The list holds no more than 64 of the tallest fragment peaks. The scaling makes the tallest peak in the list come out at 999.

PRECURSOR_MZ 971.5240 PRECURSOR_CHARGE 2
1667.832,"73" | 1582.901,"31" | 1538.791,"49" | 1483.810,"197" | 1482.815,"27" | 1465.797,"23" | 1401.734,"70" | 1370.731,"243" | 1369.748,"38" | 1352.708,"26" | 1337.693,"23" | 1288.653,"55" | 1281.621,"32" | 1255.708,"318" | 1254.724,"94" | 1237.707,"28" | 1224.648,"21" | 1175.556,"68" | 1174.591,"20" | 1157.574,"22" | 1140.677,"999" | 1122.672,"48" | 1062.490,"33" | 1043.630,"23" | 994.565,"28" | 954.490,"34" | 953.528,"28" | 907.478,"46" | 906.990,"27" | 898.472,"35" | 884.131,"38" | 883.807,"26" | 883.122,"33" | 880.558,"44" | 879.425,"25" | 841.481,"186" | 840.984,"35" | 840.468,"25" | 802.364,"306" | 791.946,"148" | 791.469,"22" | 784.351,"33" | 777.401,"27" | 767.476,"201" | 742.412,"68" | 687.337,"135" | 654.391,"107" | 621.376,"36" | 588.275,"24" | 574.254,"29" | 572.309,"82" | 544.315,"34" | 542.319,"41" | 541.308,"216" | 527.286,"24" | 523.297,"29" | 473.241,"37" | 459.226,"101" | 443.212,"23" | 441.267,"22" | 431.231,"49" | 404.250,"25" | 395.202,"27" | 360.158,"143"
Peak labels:
404.250  y3
541.308  y4
654.391  y5
767.476  y6
880.558  y7
1043.630  y8
1140.677  y9
1255.708  y10
1370.731  y11
1483.810  y12
742.412  y12^2
1582.901  y13
791.946  y13^2
841.481  y14^2
360.158  b3
459.226  b4
572.309  b5
687.337  b6
802.364  b7
1062.490  b9
1175.556  b10
1288.653  b11
1401.734  b12
1538.791  b13
1667.832  b14
898.472  b15^2
523.297  y4-H2O
1122.672  y9-H2O
1237.707  y10-H2O
1352.708  y11-H2O
1465.797  y12-H2O
784.351  b7-H2O
431.231  a4
544.315  a5
395.202  internal-HEK
441.267  internal-EVVL
443.212  internal-VLDN[Deamidated]
Potential peptides:
1. MEVVLDN[Deamidated]PYILIHEKK (secure)
Intensity explained: 83%
Bond coverage: 14 of 15
Precursor neutral mass: 1941.033 Da
Stretches of unproven order: M1-E2

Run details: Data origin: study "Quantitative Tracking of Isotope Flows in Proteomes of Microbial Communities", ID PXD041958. The peptides come from proteins digested with trypsin. Measured on LTQ Orbitrap Velos (CID).